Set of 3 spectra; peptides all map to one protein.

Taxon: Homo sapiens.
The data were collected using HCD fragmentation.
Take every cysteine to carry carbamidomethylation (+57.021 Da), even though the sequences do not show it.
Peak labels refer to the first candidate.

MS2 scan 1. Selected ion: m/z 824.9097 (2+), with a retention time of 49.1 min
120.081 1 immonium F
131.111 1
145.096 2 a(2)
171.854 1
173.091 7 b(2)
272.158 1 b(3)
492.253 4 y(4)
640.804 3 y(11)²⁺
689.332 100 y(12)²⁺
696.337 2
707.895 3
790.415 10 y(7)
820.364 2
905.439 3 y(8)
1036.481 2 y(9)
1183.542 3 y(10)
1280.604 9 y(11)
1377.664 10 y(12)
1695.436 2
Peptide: TAVPPFMDGLQPGYR, probability 99%

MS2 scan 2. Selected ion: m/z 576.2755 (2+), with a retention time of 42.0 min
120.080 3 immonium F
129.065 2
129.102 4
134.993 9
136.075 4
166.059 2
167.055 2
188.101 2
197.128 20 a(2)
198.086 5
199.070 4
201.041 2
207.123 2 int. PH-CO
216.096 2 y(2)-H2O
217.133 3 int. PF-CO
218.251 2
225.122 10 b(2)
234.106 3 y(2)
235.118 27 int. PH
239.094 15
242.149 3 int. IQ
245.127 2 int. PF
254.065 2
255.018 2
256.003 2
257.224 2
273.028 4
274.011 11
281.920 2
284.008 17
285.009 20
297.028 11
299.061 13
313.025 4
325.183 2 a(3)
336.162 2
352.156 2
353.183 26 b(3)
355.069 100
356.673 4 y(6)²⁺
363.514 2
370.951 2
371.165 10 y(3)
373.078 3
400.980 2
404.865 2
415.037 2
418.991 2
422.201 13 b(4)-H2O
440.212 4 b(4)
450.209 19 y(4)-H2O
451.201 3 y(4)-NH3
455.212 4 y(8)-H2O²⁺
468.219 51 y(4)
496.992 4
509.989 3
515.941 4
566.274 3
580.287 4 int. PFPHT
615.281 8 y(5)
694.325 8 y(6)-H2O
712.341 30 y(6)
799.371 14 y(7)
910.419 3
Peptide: (pyro)-QIQSPFPHTN, probability 99%

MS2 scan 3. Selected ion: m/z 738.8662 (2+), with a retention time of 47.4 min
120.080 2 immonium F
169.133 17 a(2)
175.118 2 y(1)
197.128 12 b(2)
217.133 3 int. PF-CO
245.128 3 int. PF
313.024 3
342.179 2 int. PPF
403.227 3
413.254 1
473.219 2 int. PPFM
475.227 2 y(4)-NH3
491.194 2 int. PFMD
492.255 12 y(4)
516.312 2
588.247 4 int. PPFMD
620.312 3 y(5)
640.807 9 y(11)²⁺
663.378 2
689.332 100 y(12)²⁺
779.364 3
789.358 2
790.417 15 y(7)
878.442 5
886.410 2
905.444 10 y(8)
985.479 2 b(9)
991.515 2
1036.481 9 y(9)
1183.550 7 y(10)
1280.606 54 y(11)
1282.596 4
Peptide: VPPFMDGLQPGYR, probability 99%

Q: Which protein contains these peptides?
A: Protein shisa-2 homolog (SHISA2, Q6UWI4).

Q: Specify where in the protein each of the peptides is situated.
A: TAVPPFMDGLQPGYR (260-274), VPPFMDGLQPGYR (262-274), QIQSPFPHTN (275-284).

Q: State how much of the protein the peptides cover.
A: 25 of 295 residues (8%).